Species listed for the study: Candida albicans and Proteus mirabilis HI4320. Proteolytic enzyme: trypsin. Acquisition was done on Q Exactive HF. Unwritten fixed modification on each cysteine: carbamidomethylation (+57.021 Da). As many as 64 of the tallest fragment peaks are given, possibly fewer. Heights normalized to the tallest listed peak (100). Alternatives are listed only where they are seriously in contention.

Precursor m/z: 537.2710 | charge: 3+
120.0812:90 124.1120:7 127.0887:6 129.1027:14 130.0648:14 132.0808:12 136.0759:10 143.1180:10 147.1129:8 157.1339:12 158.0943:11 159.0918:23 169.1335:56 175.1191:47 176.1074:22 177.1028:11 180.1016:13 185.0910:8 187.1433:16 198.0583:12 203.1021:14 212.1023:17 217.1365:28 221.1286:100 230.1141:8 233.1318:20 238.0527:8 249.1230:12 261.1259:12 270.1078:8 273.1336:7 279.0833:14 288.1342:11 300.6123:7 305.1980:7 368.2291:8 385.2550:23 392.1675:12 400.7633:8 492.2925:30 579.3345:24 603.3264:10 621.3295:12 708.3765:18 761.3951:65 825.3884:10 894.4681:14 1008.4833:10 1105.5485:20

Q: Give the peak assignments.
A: y1-NH3 = 158.0943, imm(W) = 159.0918, y1 = 175.1191, a2 = 233.1318, b2 = 261.1259, y3-NH3 = 368.2291, y3 = 385.2550, b3 = 392.1675, y5 = 579.3345, y6 = 708.3765, y9 = 1105.5485

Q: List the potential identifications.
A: IM(ox)MLPNWEGHPLR (confidence 95%)

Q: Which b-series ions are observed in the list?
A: b2 and b3.

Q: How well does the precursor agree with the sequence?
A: Compared with the calculated m/z (537.2708), the error amounts to +0.4 ppm.

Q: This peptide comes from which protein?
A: NADH-quinone oxidoreductase subunit C/D (nuoC, B4EZC8, Proteus mirabilis), residues 157 to 169.